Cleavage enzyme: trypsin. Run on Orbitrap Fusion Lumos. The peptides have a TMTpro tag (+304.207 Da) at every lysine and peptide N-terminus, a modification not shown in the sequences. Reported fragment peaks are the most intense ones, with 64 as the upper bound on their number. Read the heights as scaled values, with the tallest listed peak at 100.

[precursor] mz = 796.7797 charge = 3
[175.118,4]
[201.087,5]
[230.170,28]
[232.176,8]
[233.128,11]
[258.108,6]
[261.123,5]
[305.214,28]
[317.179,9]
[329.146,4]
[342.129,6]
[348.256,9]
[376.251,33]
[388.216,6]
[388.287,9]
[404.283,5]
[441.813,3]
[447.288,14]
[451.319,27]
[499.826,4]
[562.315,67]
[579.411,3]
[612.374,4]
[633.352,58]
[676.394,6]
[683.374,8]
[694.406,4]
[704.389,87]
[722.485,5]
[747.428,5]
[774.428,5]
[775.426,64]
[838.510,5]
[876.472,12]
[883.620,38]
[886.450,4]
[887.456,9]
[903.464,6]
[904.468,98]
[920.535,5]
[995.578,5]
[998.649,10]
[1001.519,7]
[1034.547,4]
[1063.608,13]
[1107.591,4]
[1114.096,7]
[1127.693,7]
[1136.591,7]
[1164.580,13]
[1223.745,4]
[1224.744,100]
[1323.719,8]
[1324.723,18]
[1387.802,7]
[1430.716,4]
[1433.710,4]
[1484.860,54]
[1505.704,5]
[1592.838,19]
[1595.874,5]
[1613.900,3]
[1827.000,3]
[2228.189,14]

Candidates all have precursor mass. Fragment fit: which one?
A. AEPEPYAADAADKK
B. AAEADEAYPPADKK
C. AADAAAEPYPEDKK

C: AADAAAEPYPEDKK. How many b and y ions match? 6 for A, 7 for B and 21 for C.

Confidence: 99%
Annotation:
  201.087 internal AE
  233.128 internal PY-CO
  258.108 internal ADA
  261.123 internal PY
  305.214 whole tag
  329.146 internal ADAA
  342.129 internal PED
  348.256 a(1)
  376.251 b(1)
  447.288 b(2)
  451.319 y(1)
  499.826 y(3)++
  562.315 b(3)
  633.352 b(4)
  676.394 a(5)
  694.406 y(6)++
  704.389 b(5)
  747.428 a(6)
  774.428 internal PEDK
  775.426 b(6)
  876.472 a(7)
  883.620 y(2)
  886.450 b(7)-H2O
  904.468 b(7)
  998.649 y(3)
  1001.519 b(8)
  1034.547 internal PYPEDK
  1127.693 y(4)
  1136.591 a(9)
  1164.580 b(9)
  1224.744 y(5)
  1387.802 y(6)
  1484.860 y(7)
  1505.704 b(12)
  1613.900 y(8)
  1827.000 y(11)